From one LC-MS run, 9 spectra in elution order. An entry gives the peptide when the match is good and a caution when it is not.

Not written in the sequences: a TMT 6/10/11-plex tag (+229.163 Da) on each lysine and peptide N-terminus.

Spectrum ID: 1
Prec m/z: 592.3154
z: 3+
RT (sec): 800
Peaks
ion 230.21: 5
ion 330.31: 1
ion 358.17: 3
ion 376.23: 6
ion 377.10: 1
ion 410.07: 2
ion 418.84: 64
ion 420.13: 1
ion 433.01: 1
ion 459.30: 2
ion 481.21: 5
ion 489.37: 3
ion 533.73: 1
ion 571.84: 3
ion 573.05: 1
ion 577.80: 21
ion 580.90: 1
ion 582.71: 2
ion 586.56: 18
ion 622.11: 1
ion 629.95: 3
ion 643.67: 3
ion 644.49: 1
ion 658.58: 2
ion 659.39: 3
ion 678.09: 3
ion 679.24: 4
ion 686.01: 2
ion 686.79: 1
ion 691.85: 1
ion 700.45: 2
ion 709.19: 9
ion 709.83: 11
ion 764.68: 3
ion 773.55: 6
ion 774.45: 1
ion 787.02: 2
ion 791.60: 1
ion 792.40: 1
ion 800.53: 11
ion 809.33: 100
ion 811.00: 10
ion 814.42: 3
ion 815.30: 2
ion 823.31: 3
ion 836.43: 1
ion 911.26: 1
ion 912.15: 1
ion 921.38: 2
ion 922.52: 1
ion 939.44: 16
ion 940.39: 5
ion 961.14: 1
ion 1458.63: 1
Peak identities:
b2^2+ 230.21
b1 358.17
y1 376.23
y1 isotope 377.10
b6^2+ 481.21
y2 489.37
y8^2+ or b8-H2O^2+ 577.80
b9^2+ 643.67
y10^2+ 709.83
y5 814.42
y5 isotope 815.30
Peptide matches:
  QTYSTEPNNLK + a sodium ion in place of a proton (+21.982 Da) (site open): very likely

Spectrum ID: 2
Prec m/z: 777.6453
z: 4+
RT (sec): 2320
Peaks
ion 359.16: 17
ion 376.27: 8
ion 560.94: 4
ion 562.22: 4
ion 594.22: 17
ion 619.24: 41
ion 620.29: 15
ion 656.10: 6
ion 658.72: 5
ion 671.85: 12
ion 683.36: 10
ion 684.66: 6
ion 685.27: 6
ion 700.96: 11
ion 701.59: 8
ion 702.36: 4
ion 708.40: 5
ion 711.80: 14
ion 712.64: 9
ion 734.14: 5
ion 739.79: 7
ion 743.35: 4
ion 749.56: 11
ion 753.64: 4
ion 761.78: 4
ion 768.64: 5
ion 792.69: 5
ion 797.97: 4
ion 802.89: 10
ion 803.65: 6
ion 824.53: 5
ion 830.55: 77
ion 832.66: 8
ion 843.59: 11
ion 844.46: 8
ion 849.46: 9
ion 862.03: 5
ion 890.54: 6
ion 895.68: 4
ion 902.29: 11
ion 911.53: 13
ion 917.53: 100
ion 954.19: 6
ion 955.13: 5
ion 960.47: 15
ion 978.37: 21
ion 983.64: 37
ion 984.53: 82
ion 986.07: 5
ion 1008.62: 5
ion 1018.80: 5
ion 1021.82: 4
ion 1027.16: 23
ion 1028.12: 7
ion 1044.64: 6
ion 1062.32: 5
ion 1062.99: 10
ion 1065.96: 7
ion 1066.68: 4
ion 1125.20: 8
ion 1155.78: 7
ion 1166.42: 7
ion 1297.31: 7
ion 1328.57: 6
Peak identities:
b1 359.16
y1 376.27
y2 562.22
y12^3+ 594.22
y3 619.24
y3 isotope 620.29
b5-H2O 683.36
y11^2+ 711.80
b12^2+ 843.59
y12^2+ 890.54
y22^3+ 917.53
y14^2+ 983.64
b7 984.53
y15^2+ 1027.16
y16^2+ 1062.99
y17^2+ 1155.78
b11 1328.57
Peptide matches:
  EPASSPWASGEKPPAGSEQDGWK with a sodium ion in place of a proton (+21.982 Da) (unlocalised): very likely

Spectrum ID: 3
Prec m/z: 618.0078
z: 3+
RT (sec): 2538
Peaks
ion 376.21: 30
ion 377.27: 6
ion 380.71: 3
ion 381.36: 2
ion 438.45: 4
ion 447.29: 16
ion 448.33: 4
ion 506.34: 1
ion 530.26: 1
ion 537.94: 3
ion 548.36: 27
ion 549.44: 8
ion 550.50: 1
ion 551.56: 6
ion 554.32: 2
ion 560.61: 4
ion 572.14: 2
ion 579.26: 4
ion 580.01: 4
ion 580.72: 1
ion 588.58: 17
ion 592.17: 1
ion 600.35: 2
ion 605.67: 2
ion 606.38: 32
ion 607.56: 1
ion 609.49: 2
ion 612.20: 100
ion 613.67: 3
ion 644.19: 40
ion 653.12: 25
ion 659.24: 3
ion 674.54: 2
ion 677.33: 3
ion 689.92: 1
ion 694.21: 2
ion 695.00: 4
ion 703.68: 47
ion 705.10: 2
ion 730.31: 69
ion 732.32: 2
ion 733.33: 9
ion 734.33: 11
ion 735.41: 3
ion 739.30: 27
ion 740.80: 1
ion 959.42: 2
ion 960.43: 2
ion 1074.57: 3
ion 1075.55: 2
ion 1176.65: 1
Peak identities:
y1 376.21
y1 isotope 377.27
y2 447.29
y2 isotope 448.33
b2 506.34
b7^2+ 537.94
y3 548.36
y3 isotope 549.44
b8-H2O^2+ 579.26
b8^2+ 588.58
precursor-H2O^3+ 612.20
b9^2+ 653.12
y4 677.33
b10^2+ 703.68
y11^2+ 730.31
b4 733.33
b11^2+ 739.30
b7 1074.57
b7 isotope 1075.55
Peptide matches:
  YINLPEDTETAK: near certain

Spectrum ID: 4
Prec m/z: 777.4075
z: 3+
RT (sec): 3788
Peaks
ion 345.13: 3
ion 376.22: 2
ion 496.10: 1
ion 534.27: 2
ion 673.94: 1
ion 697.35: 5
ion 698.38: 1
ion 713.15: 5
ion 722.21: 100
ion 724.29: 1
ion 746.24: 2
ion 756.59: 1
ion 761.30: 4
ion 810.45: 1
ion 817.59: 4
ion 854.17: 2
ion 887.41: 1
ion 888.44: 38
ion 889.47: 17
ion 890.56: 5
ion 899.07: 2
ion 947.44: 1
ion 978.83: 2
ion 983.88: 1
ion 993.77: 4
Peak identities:
b1 345.13
y3 534.27
y4 697.35
y4 isotope 698.38
y11^2+ 722.21
b12^2+ 761.30
b13^2+ 817.59
b6 888.44
b6 isotope 889.47
y16^2+ 993.77
Peptide matches:
  N(deam)MAILDPPDADHLYSAK: likely

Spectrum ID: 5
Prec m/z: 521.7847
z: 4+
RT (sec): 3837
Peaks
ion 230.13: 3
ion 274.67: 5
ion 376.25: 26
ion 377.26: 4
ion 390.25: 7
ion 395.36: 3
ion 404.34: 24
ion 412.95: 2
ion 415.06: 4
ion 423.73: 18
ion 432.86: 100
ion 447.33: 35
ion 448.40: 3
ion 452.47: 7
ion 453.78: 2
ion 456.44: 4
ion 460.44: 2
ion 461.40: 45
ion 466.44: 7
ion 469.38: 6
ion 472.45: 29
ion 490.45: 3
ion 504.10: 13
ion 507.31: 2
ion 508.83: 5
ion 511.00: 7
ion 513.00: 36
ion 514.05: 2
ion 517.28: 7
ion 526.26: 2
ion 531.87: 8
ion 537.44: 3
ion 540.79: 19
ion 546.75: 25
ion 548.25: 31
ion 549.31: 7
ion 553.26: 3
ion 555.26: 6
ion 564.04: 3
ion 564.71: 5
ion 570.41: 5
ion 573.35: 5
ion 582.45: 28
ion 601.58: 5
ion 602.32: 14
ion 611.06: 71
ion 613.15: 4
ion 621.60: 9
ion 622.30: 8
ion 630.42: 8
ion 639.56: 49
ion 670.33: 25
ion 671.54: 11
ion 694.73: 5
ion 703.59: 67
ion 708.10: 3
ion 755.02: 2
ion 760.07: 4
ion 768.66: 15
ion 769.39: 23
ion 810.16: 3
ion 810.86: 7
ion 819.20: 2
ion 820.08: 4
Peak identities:
y1 376.25
y1 isotope 377.26
b5^2+ 404.34
y2 447.33
y2 isotope 448.40
b6^2+ 461.40
y10^3+ 472.45
y3 548.25
y3 isotope 549.31
b3 555.26
y8^2+ 582.45
b9^2+ 621.60
y9^2+ 639.56
b4 670.33
b10^2+ 703.59
b11^2+ 768.66
Peptide matches:
  LIVDHNIADYMTAK with a sodium ion in place of a proton (+21.982 Da) (unlocalised): very likely

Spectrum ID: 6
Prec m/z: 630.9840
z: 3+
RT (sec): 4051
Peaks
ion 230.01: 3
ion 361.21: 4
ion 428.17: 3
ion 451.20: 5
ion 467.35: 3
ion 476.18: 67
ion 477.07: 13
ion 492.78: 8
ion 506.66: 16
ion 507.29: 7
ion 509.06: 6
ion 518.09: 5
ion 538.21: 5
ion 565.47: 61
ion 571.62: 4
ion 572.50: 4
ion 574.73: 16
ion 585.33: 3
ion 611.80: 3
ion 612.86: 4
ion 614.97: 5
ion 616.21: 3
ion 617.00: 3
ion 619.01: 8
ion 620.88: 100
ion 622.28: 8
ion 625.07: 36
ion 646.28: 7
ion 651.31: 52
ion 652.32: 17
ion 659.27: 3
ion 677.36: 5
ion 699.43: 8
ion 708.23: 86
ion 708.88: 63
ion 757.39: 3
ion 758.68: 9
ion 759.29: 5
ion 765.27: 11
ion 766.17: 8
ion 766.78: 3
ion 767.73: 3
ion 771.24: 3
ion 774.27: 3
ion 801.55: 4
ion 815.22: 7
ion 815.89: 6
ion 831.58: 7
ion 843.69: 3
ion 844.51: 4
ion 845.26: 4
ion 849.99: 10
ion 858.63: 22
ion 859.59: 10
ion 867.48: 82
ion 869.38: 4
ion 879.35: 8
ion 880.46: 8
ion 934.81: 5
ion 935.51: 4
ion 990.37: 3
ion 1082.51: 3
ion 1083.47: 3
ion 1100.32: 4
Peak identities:
b1 361.21
y7^2+ 451.20
b2 476.18
b2 isotope 477.07
y8-H2O^2+ 506.66
y4 538.21
b9^2+ 620.88
precursor-H2O^3+ 625.07
b4 646.28
y5 651.31
y5 isotope 652.32
b10^2+ 677.36
y12^2+ 708.23
b11^2+ 758.68
b5 774.27
b13-H2O^2+ 849.99
b13^2+ 858.63
b7 990.37
Peptide matches:
  MDVAQSELDIYLSR and a sodium ion in place of a proton (+21.982 Da), position not fixed by the fragments: very likely

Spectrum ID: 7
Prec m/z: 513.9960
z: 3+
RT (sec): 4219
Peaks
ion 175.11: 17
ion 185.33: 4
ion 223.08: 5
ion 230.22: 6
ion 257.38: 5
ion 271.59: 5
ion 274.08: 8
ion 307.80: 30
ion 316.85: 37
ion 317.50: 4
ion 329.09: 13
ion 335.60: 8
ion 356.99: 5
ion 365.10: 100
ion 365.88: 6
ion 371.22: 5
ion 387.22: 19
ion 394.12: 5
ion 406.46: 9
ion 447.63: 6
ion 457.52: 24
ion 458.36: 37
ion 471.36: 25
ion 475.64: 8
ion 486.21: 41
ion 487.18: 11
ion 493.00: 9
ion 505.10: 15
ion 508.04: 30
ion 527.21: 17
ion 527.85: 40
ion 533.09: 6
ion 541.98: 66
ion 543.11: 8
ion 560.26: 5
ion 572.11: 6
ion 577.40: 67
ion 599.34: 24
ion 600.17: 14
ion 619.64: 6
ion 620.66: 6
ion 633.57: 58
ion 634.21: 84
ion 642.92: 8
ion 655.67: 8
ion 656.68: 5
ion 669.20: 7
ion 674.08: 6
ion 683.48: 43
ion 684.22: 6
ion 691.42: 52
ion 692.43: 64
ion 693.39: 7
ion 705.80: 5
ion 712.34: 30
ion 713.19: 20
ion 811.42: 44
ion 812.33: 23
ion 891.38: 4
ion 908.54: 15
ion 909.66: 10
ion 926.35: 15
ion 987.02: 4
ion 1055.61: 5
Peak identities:
y1 175.11
y2 274.08
b3^2+ 307.80
y6^2+ 356.99
b4^2+ 365.10
y3 387.22
y7^2+ 406.46
b2 458.36
b6^2+ 471.36
y4 486.21
y4 isotope 487.18
precursor-H2O^3+ 508.04
b7^2+ 527.85
y9^2+ 541.98
b8^2+ 577.40
y5 or y10^2+ 599.34
b9^2+ 634.21
b10^2+ 683.48
y6 or b4-NH3 712.34
y7 811.42
y7 isotope 812.33
y8-H2O 908.54
y8-H2O isotope 909.66
y8 926.35
Peptide matches:
  IDRDVLIVLVR: near certain

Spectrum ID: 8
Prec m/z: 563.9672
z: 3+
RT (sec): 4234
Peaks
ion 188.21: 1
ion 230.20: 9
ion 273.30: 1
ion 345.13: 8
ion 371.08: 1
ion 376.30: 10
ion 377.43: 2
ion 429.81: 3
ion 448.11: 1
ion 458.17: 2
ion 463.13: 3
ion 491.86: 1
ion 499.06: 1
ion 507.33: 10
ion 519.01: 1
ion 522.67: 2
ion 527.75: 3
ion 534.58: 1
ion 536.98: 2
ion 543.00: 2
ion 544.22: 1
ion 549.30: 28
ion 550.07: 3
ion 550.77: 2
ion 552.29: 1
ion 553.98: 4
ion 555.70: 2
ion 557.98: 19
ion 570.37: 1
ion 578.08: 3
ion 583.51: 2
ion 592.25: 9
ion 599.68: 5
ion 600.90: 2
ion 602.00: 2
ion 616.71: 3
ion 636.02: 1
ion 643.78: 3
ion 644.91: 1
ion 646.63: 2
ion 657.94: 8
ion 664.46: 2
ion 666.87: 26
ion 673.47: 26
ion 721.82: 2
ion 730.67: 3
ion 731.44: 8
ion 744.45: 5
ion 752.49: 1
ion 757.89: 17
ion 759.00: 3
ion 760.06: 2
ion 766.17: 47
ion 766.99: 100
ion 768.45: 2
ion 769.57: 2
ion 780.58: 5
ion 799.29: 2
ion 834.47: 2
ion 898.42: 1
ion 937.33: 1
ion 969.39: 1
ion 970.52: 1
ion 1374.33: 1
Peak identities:
b1 345.13
y1 376.30
y1 isotope 377.43
y5^2+ 429.81
y2 507.33
y6^2+ 522.67
b8^2+ 592.25
y8^2+ 616.71
b9^2+ 657.94
y9^2+ 673.47
Peptide matches:
  DLTSWVTEMK with a sodium ion in place of a proton (+21.982 Da) (unlocalised): very likely

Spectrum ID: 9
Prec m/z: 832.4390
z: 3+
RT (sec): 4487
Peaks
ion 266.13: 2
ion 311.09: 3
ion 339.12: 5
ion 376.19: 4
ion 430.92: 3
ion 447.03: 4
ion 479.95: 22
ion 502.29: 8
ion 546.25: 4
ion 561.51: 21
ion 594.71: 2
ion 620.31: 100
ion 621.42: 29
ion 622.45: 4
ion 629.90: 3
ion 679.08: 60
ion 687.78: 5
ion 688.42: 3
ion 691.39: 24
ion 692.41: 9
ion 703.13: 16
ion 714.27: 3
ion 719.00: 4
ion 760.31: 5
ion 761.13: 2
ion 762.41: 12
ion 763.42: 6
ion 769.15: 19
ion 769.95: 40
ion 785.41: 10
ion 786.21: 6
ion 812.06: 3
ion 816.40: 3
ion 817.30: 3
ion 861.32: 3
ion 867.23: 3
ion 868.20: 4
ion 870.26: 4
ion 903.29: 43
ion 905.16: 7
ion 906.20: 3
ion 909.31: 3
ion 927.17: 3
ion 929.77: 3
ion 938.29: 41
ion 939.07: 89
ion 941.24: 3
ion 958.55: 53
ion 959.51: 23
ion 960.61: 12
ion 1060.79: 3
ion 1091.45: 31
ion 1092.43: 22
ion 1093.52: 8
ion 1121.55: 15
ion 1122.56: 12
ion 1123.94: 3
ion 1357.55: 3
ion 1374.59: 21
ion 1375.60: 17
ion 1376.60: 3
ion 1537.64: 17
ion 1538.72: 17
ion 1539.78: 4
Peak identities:
y1 376.19
y7^2+ 479.95
y8^2+ 561.51
y3 620.31
y3 isotope 621.42
b10-H2O^2+ 679.08
b10^2+ 687.78
y4 691.39
y4 isotope 692.41
y11^2+ 703.13
b11-H2O^2+ 760.31
y5 762.41
y5 isotope 763.42
b11^2+ 769.15
b14^2+ 903.29
b15^2+ 938.29
y7 958.55
y7 isotope 959.51
b7 1091.45
b7 isotope 1092.43
y8 1121.55
y8 isotope 1122.56
b10-NH3 1357.55
b10 1374.59
b10 isotope 1375.60
b11 1537.64
b11 isotope 1538.72
Peptide matches:
  M(ox)AVDQDWPSVYPVAAPFK: near certain

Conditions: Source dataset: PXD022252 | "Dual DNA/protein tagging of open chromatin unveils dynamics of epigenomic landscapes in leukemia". The sample derives from Homo sapiens. Experimental condition: material: nuclear lysate; extract: streptavidin enrichment of biotin-tagged chromatin proteins. Enzymatic digestion was performed using trypsin. Spectra were recorded on LTQ Orbitrap using CID fragmentation. Fragment masses are of low resolution, good to about 0.5 m/z.